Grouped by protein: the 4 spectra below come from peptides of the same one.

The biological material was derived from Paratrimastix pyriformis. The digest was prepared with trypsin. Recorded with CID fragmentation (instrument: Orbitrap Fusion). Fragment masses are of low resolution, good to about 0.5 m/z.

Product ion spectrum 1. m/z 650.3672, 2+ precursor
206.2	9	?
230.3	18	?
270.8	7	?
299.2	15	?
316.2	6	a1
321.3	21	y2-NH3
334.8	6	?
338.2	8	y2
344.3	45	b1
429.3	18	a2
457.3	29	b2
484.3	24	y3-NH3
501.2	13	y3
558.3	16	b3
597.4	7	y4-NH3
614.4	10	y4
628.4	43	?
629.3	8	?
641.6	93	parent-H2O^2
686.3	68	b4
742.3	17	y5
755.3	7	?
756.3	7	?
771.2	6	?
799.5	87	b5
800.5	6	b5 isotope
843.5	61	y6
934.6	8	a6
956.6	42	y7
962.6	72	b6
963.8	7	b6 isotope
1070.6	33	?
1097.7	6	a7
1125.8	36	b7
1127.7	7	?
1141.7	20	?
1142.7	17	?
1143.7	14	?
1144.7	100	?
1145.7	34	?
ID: (+229.16)-NITQIYYR
Reliability: confident, 99%

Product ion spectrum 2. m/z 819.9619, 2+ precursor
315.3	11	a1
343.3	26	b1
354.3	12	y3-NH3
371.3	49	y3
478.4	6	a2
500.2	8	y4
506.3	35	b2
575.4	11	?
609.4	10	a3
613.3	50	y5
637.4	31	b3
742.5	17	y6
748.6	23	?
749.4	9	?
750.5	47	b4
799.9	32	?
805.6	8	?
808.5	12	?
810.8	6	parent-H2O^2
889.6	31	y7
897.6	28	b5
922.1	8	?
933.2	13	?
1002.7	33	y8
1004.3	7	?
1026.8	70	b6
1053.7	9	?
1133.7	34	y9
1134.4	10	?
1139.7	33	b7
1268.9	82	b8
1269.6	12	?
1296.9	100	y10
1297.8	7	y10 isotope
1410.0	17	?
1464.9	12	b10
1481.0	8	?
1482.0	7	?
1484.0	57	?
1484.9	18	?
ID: (+229.16)-LYMLFELEPVR
Reliability: confident, 99%

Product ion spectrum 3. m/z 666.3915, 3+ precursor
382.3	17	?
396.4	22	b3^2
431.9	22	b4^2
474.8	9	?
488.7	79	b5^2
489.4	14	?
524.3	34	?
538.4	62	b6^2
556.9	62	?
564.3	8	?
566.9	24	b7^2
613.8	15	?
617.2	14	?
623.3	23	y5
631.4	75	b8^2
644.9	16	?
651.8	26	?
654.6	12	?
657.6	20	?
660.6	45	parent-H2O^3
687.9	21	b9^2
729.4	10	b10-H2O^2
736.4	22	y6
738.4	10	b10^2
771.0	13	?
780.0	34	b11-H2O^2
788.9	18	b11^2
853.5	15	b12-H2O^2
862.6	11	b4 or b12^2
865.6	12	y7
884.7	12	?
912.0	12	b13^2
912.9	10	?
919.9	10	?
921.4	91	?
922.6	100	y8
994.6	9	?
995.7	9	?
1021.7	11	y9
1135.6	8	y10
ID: (+229.16)-K(+229.16)GFANVGEITTFVR
Reliability: confident, 99%

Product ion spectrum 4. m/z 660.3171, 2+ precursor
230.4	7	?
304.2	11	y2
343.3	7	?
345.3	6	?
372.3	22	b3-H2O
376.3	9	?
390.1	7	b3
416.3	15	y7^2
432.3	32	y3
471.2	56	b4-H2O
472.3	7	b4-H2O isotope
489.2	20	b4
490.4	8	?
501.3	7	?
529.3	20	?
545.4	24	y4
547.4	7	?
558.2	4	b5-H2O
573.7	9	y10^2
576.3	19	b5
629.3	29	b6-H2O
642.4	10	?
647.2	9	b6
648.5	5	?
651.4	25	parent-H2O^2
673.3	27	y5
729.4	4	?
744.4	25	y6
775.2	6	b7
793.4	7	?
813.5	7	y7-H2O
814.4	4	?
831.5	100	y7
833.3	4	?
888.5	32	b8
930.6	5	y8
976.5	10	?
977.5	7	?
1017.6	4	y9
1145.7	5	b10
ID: (+42.01)-MESVSAQIQER
Reliability: confident, 99%

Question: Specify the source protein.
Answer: DNA-directed RNA polymerase III subunit RPC6 (PAPYR_2943, A0ABQ8UQY9).

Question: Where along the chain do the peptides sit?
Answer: MESVSAQIQER (1-11), LYMLFELEPVR (138-148), KGFANVGEITTFVR (177-190), NITQIYYR (225-232).

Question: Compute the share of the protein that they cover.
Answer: Coverage = 44/295 residues = 15%.